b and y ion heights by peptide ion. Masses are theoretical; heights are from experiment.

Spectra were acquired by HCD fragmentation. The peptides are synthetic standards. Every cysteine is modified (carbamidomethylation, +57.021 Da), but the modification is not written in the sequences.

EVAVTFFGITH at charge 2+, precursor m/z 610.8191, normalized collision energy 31
* 156.077: 43 y1
* 229.118: 65 b2
* 257.124: 89 y2
* 300.155: 65 b3
* 361.187: 1 y6²⁺
* 370.208: 10 y3
* 399.224: 8 b4
* 411.711: 2 y7²⁺
* 427.230: 47 y4
* 461.245: 1 y8²⁺
* 500.271: 4 b5
* 574.298: 52 y5
* 647.340: 2 b6
* 721.367: 41 y6
* 822.414: 100 y7
* 921.483: 24 y8
* 992.520: 40 y9

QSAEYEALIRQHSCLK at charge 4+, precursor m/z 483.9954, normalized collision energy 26
* 147.113: 9 y1
* 216.098: 2 b2
* 260.197: 2 y2
* 385.554: 5 y9³⁺
* 409.233: 19 y10³⁺
* 416.178: 4 b4
* 420.228: 5 y3
* 452.247: 8 y11³⁺
* 464.743: 10 y7²⁺
* 506.601: 31 y12³⁺
* 507.260: 19 y4
* 521.285: 33 y8²⁺
* 549.615: 3 y13³⁺
* 573.294: 9 y14³⁺
* 577.827: 46 y9²⁺
* 579.241: 2 b5
* 596.290: 6 b15³⁺
* 602.305: 8 y15³⁺
* 613.345: 100 y10²⁺
* 644.318: 2 y5
* 677.867: 40 y11²⁺
* 759.398: 23 y12²⁺
* 823.920: 9 y13²⁺

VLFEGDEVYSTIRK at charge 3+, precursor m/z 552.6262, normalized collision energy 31
* 147.113: 11 y1
* 213.160: 37 b2
* 303.214: 4 y2
* 360.228: 2 b3
* 384.224: 4 y6²⁺
* 416.298: 3 y3
* 433.758: 2 y7²⁺
* 489.271: 3 b4
* 498.280: 5 y8²⁺
* 517.346: 6 y4
* 546.292: 1 b5
* 555.793: 3 y9²⁺
* 584.304: 32 y10²⁺
* 604.378: 23 y5
* 648.825: 29 y11²⁺
* 722.359: 100 y12²⁺
* 767.441: 38 y6
* 778.901: 17 y13²⁺
* 790.362: 2 b7
* 866.509: 11 y7
* 995.552: 5 y8
* 1110.579: 2 y9
* 1167.600: 15 y10
* 1296.643: 3 y11

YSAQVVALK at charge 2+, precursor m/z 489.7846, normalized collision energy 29
* 147.113: 21 y1
* 251.103: 50 b2
* 260.197: 20 y2
* 322.140: 2 b3
* 329.218: 4 y6²⁺
* 331.234: 38 y3
* 364.737: 5 y7²⁺
* 430.302: 31 y4
* 450.198: 7 b4
* 529.371: 45 y5
* 549.267: 4 b5
* 648.335: 3 b6
* 657.429: 31 y6
* 719.372: 3 b7
* 728.466: 100 y7
* 815.499: 96 y8

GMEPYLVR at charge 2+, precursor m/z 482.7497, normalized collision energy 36
* 175.119: 22 y1
* 189.069: 19 b2
* 274.187: 14 y2
* 318.112: 2 b3
* 324.197: 10 y5²⁺
* 387.271: 21 y3
* 550.335: 30 y4
* 647.388: 100 y5
* 776.430: 17 y6

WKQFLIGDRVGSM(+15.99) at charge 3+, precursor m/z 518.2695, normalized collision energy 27
* 166.053: 9 y1
* 253.085: 5 y2
* 310.107: 3 y3
* 315.182: 5 b2
* 352.200: 12 b5²⁺
* 369.166: 5 y7²⁺
* 408.742: 2 b6²⁺
* 409.175: 3 y4
* 425.708: 14 y8²⁺
* 443.240: 3 b3
* 565.276: 3 y5
* 572.817: 4 b9²⁺
* 590.309: 13 b4
* 622.351: 3 b10²⁺
* 650.862: 3 b11²⁺
* 680.303: 11 y6
* 683.861: 6 y12²⁺
* 694.378: 3 b12²⁺
* 703.393: 39 b5
* 737.325: 100 y7
* 816.477: 3 b6
* 850.409: 28 y8

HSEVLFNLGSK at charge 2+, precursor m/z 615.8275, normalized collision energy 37
* 147.113: 34 y1
* 225.098: 100 b2
* 234.145: 44 y2
* 283.650: 1 b5²⁺
* 291.166: 69 y3
* 354.141: 30 b3
* 357.184: 4 b6²⁺
* 404.250: 43 y4
* 414.206: 2 b7²⁺
* 453.209: 33 b4
* 470.748: 1 b8²⁺
* 518.293: 29 y5
* 566.293: 31 b5
* 665.362: 23 y6
* 713.362: 14 b6
* 778.446: 17 y7
* 827.405: 19 b7
* 877.514: 9 y8
* 940.489: 2 b8
* 997.510: 1 b9
* 1006.557: 11 y9
* 1093.589: 20 y10

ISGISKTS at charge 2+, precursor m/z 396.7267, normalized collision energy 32
* 201.123: 64 b2
* 258.145: 44 b3
* 335.193: 40 y3
* 422.225: 71 y4
* 592.330: 59 y6
* 679.362: 100 y7

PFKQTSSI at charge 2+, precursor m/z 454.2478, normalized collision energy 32
* 132.102: 97 y1
* 219.134: 100 y2
* 245.128: 37 b2
* 301.668: 5 b5²⁺
* 306.166: 7 y3
* 345.184: 11 b6²⁺
* 373.223: 32 b3
* 388.701: 15 b7²⁺
* 501.282: 35 b4
* 535.272: 10 y5
* 602.330: 19 b5
* 663.367: 83 y6
* 689.362: 28 b6
* 776.394: 29 b7
* 810.436: 89 y7

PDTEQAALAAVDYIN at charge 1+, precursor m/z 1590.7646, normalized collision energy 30
* 213.087: 16 b2
* 314.135: 23 b3
* 443.177: 31 b4
* 571.236: 47 b5
* 642.273: 97 b6
* 713.310: 100 b7
* 826.394: 64 b8
* 897.431: 74 b9
* 968.468: 66 b10
* 1067.537: 16 b11
* 1182.564: 23 b12